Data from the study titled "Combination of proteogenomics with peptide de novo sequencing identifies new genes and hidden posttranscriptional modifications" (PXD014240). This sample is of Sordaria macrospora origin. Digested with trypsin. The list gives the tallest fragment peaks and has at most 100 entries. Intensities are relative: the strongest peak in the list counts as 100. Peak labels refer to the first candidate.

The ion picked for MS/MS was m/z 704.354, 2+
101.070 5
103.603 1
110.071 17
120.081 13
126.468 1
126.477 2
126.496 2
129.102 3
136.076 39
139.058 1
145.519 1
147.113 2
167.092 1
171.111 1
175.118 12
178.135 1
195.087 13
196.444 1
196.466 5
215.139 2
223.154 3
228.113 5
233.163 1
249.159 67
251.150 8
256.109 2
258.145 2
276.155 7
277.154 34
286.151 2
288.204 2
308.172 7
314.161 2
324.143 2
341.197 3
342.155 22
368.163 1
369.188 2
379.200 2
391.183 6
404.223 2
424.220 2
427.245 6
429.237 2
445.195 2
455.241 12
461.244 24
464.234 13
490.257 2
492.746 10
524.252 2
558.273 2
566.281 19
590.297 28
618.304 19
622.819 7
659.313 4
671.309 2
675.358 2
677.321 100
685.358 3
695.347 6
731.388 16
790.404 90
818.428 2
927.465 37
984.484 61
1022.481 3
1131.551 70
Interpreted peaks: [(175.118, "y1"), (404.223, "y3"), (461.244, "y4"), (677.321, "y6"), (790.404, "y7"), (927.465, "y8"), (464.234, "y8²⁺"), (984.484, "y9"), (492.746, "y9²⁺"), (1131.551, "y10"), (566.281, "y10²⁺"), (622.819, "y11²⁺"), (277.154, "b2"), (424.220, "b3"), (618.304, "b5"), (731.388, "b6"), (818.428, "b7"), (286.151, "y2-NH3"), (659.313, "y6-H2O"), (249.159, "a2"), (695.347, "prec-H2O²⁺"), (167.092, "GH-CO internal"), (195.087, "GH internal"), (223.154, "HL-CO internal"), (251.150, "HL internal"), (308.172, "GHL internal"), (342.155, "FGH internal"), (455.241, "LFGH internal"), (101.070, "Q immonium"), (110.071, "H immonium"), (120.081, "F immonium"), (136.076, "Y immonium")]
Proposed sequence: YLFGHLSEGTQR (99%)
Mods: none | Monoisotopic mass: 1406.6943 Da | Matched intensity: 87% | Cleavages seen: 10 of 11 | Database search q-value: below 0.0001 | From protein: ribonuclease Z (SMACR_05302, A0A8S9A0I5) | Organism: Sordaria macrospora | Residues the ladder does not order: T10-Q11